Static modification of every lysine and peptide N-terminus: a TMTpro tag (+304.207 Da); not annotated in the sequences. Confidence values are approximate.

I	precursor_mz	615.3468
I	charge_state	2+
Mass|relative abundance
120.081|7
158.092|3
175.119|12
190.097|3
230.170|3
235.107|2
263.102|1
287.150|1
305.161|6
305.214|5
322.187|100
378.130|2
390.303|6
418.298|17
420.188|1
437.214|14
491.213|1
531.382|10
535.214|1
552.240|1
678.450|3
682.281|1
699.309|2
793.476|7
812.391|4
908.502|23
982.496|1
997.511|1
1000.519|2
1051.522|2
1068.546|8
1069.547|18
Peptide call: IIFDDFR
Match probability: 0.99
Monoisotopic mass: 1228.6777 Da
Error: +1.1 ppm
Explained intensity: 85%
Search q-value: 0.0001
Measured neutral mass: 1228.679 Da
Explained peaks: 175.119 (y1), 322.187 (y2), 437.214 (y3), 552.240 (y4), 699.309 (y5), 812.391 (y6), 418.298 (b1), 531.382 (b2), 678.450 (b3), 793.476 (b4), 908.502 (b5), 158.092 (y1-NH3), 305.161 (y2-NH3), 420.188 (y3-NH3), 535.214 (y4-NH3), 682.281 (y5-NH3), 390.303 (a1), 235.107 (internal-FD-CO), 263.102 (internal-FD), 378.130 (internal-FDD), 491.213 (internal-IFDD), 120.081 (F immonium), 305.214 (cleaved tag)

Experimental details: Taxonomy: Mus musculus. Sample details: strain: C57BL/6J; genotype: wild type; mixed in run: ages 6, 15, 24 and 30 months. Cleavage enzyme: trypsin. The mass spectrometer used for acquisition was Orbitrap Fusion Lumos.